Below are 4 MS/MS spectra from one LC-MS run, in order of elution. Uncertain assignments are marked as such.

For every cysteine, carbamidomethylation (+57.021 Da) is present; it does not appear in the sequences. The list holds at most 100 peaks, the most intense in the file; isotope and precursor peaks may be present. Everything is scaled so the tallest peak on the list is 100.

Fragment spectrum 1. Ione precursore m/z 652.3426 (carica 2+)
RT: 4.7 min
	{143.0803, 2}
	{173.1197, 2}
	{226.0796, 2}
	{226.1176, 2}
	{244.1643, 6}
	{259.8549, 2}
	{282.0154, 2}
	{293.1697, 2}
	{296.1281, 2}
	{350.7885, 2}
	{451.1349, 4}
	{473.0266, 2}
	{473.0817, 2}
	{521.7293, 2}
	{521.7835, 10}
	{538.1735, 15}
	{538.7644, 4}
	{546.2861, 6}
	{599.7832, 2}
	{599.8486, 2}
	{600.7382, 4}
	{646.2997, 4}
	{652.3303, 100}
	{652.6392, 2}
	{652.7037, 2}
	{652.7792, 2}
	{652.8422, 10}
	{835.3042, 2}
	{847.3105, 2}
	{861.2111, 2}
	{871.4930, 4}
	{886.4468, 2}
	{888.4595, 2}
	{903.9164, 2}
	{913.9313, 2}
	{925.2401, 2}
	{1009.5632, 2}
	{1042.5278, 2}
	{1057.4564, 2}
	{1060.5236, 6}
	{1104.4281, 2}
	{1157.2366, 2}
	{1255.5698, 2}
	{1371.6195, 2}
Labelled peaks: 244.1643 y2 | 871.4930 y8 | 546.2861 b5 | 1060.5236 b10
Best hit: ASHHIQEGTVPK
Match probability: 0.40
Runners-up: none

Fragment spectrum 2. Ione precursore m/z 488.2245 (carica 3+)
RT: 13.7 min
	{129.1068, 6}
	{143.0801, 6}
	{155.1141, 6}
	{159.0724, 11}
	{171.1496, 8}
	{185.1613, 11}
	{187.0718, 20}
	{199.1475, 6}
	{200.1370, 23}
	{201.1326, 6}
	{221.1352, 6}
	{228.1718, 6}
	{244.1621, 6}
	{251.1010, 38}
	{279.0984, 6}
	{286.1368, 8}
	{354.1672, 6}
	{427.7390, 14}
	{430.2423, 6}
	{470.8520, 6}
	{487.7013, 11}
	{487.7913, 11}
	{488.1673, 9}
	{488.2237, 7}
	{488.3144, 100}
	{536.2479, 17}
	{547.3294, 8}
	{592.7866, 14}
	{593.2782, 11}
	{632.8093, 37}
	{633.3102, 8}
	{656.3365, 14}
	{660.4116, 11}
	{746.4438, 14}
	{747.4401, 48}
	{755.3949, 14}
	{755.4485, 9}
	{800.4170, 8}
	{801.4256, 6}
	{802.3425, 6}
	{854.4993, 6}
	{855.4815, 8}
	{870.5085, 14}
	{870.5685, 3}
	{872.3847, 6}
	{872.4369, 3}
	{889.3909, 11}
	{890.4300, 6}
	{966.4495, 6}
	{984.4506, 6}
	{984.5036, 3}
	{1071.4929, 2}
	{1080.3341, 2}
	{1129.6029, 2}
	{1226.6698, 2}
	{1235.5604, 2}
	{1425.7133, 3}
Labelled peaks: none made
Best hit: unassigned

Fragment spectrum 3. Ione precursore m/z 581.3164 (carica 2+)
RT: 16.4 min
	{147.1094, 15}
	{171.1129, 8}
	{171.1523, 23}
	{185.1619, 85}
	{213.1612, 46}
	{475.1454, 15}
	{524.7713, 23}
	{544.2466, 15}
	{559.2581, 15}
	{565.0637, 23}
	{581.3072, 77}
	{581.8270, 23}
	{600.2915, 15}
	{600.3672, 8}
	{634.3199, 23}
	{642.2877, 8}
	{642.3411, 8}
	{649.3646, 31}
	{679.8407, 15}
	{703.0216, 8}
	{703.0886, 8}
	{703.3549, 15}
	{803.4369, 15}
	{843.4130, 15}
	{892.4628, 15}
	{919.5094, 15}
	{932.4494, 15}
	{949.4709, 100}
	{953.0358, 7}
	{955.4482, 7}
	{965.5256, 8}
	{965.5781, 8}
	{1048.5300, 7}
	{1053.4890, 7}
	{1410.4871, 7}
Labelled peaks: 147.1094 y1 | 649.3646 y6 | 892.4628 y8 | 949.4709 y9 | 1048.5300 y10 | 524.7713 y10++ | 213.1612 b2 | 932.4494 y9-NH3 | 185.1619 a2
Best hit: LVGQDGNIAFK
Match probability: 0.80
Runners-up: none

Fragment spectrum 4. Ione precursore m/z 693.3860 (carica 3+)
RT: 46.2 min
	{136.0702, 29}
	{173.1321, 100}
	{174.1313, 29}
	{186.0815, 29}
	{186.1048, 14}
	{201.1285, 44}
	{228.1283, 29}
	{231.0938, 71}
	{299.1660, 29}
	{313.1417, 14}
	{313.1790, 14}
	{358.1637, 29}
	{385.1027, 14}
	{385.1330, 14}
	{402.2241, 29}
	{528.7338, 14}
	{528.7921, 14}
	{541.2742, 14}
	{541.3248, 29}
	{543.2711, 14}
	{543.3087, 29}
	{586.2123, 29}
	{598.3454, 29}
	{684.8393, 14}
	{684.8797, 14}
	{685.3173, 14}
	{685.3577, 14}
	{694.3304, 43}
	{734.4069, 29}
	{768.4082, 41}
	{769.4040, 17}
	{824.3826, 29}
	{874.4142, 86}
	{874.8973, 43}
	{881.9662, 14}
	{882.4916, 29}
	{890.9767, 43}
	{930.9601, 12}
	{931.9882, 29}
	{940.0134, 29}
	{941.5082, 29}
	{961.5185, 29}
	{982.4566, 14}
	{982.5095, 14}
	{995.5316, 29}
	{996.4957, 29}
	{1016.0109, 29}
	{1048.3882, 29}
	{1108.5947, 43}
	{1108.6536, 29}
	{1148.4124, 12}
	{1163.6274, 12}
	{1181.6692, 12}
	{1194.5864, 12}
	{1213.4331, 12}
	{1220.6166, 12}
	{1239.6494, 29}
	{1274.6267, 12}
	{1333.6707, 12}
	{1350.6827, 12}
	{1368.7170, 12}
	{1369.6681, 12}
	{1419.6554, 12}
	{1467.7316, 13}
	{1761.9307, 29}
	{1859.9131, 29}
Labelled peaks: 768.4082 y6 | 995.5316 y8 | 1108.5947 y9 | 1239.6494 y10 | 541.3248 b5 | 1350.6827 y11-NH3 | 1761.9307 y15-NH3
Best hit: TVVQIAVQMLNLVEEVHR
Match probability: 0.80
Runners-up: none

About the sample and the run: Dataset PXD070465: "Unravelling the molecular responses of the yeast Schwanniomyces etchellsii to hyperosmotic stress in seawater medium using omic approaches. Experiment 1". Schwanniomyces etchellsii was grown in freshwater-based (YPD) or seawater-based (SW-YPD) medium and sampled at different growth stages. Proteomes were compared to find molecular features behind its halotolerance. Digestion: trypsin. Instrument used: TripleTOF 6600+.